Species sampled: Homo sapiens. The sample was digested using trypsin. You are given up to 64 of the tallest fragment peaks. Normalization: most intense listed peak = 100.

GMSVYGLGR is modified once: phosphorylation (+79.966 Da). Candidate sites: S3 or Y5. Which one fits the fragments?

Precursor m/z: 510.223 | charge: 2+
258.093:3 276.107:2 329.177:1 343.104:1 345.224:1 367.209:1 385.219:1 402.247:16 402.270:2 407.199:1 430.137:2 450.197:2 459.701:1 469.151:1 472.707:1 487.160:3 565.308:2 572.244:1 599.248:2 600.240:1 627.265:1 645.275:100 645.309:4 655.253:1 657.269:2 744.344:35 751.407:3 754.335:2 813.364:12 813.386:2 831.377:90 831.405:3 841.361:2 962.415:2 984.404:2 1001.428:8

The site that agrees with y5 at 645.275 and y6 at 744.344 is Y5 and not S3. The site is Y5: GMSVY(ph)GLGR.

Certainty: very strong
Matched peaks: b3-H2O (258.093) | int. VY(ph) (343.104) | y3 (345.224) | y4-NH3 (385.219) | y4 (402.247) | int. SVY(ph) (430.137) | y8-H2O^2 (472.707) | int. SVY(ph)G (487.160) | y5 (645.275) | y6 (744.344) | y7-H2O (813.364) | y7 (831.377) | y8 (962.415)